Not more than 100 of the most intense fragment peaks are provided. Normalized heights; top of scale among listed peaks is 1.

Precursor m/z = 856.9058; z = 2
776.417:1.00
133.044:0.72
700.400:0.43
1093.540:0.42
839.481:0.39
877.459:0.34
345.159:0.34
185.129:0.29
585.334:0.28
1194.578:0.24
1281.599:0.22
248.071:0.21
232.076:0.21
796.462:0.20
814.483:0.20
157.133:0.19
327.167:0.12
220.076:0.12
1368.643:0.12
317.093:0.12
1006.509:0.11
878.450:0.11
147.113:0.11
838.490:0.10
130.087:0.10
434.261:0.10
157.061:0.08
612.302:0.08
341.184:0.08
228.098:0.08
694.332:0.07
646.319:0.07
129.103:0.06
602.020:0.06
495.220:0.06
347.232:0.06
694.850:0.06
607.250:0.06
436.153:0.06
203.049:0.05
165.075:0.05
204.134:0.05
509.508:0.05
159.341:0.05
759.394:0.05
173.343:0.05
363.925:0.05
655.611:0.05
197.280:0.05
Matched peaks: y8 776.417, imm(C(cam)) 133.044, y11 1093.540, y9 877.459, b3 345.159, b2 185.129, y12 1194.578, y13 1281.599, int(C(cam)S) 248.071, int(AC(cam)) 232.076, a2 157.133, int(C(cam)S-CO) 220.076, y14 1368.643, y10 1006.509, y1 147.113, y1-NH3 130.087, y4 434.261, y1-H2O 129.103, y3 347.232, int(C(cam)SST) 436.153, y8-NH3 759.394
Top candidate: IAC(cam)SSTSETPSSASTVK (prob. 99%)
Elemental formula: C68H117N19O30S
Theoretical neutral mass: 1711.7934 Da
Error: +2.1 ppm
Matched intensity: 62%
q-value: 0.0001
Source protein: Leucine--tRNA ligase, mitochondrial (leu-5, P15181)
Taxon: Neurospora crassa
Measured neutral mass: 1711.797 Da
Residues the ladder does not order: I1-A2, P10-A13, T15-V16

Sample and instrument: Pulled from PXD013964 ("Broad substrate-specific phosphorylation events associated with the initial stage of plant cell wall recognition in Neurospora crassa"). Species sampled: Neurospora crassa. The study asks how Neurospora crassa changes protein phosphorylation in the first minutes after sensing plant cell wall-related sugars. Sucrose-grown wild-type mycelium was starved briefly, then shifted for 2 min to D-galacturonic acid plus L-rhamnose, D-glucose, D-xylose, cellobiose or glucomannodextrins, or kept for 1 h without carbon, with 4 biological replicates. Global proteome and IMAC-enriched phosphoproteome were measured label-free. Conditions of this sample: strain: FGSC 2489; genotype: wild type; medium: Vogel's salts, pre-grown on 2% sucrose; treatment: D-xylose; dose: 2 mM; time: 2 minute. Cleaved with trypsin. The measurements were made on Q Exactive.